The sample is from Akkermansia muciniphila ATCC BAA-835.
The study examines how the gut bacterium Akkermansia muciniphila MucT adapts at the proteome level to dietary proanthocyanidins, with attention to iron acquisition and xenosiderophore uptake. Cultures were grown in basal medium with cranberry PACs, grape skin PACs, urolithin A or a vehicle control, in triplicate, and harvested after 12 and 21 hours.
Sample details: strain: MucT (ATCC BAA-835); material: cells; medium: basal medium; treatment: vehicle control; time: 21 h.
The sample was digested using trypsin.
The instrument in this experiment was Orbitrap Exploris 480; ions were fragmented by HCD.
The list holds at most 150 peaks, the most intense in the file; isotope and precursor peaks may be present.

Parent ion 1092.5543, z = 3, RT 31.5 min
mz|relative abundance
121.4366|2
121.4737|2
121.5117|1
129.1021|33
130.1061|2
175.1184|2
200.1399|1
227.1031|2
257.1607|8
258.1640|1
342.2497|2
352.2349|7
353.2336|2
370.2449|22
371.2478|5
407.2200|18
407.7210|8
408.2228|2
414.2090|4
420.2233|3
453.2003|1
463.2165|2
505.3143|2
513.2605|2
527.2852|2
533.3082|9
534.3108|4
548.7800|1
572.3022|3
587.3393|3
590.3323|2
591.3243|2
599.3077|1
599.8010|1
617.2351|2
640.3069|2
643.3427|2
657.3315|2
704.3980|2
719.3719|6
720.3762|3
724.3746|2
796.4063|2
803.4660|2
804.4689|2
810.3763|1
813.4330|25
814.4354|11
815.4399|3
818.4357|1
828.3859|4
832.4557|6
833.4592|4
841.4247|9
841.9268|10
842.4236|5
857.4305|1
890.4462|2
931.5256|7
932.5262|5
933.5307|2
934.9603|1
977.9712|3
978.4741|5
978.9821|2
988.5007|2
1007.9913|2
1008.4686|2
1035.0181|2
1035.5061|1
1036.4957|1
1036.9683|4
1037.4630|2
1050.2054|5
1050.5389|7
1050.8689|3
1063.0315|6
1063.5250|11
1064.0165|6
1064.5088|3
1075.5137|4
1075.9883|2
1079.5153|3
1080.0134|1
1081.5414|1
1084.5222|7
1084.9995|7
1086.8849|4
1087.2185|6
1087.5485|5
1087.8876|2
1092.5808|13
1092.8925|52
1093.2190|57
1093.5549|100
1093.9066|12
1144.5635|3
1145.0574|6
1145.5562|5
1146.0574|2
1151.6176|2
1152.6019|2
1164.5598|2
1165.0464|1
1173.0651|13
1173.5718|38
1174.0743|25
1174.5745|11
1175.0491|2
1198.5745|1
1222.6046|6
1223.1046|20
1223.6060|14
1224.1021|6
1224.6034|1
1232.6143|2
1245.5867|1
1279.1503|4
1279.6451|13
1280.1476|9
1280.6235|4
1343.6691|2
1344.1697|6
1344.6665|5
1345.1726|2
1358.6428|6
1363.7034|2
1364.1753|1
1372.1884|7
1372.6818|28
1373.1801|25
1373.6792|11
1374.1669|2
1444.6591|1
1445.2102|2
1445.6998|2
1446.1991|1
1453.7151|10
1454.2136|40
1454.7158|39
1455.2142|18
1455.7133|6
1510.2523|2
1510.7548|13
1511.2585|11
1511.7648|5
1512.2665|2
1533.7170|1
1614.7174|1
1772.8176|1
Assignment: GAKIYGELVGYGISADAYHLTAPDPEGRGAAR
P(correct): 0.99
PTMs: none; Intensity explained: 35%; Protein: 3-oxoacyl-[acyl-carrier-protein] synthase 2 (Amuc_1327, B2UKM8); Location: 252-283
Identified fragments: 813.4330 = y8; 370.2449 = b4; 1223.1046 = b24-H2O++; 407.2200 = y8++; 1223.6060 = b24-H2O++ isotope; 1173.0651 = y23++; 1063.5250 = y21++ isotope; 814.4354 = y8 isotope; 841.9268 = y16++ isotope; 1453.7151 = y28++; 841.4247 = y16++; 533.3082 = b5; 407.7210 = y8++ isotope; 257.1607 = b3; 931.5256 = b9; 352.2349 = b4-H2O; 1372.1884 = y27++; 1222.6046 = y24++; 1087.2185 = precursor-NH3+++ isotope; 1145.0574 = y22++ isotope; 1063.0315 = y21++; 832.4557 = b8; 1224.1021 = b24-H2O++ 2nd isotope; 719.3719 = b7; 1344.1697 = y26++ isotope; 371.2478 = b4 isotope; 932.5262 = b9 isotope; 842.4236 = y16++ 2nd isotope; 1145.5562 = y22++ 2nd isotope; 1087.5485 = precursor-NH3+++ 2nd isotope; 1344.6665 = y26++ 2nd isotope; 978.4741 = y19++ isotope; 1279.1503 = y25++; 1086.8849 = precursor-NH3+++; 833.4592 = b8 isotope; 534.3108 = b5 isotope; 1144.5635 = y22++; 1079.5153 = y11-NH3; 587.3393 = y6; 815.4399 = y8 2nd isotope; 720.3762 = b7 isotope; 977.9712 = y19++; 796.4063 = y8-NH3; 227.1031 = int(PE); 342.2497 = a4; 505.3143 = a5; 1445.6998 = y28-NH3++ isotope; 590.3323 = b6; 1510.2523 = y29++; 513.2605 = y10++; 1343.6691 = y26++; 1164.5598 = y23-NH3++; 1445.2102 = y28-NH3++; 1087.8876 = precursor-NH3+++ 3rd isotope; 175.1184 = y1; 408.2228 = y8++ 2nd isotope; 1151.6176 = b11; 1345.1726 = y26++ 3rd isotope; 1146.0574 = y22++ 3rd isotope; 463.2165 = int(IYGE); 978.9821 = y19++ 2nd isotope; 933.5307 = b9 2nd isotope; 724.3746 = y14++; 599.3077 = y12++; 548.7800 = y11++; 1081.5414 = b21-H2O++; 200.1399 = int(AK); 1446.1991 = y28-NH3++ 2nd isotope; 1224.6034 = b24-H2O++ 3rd isotope; 258.1640 = b3 isotope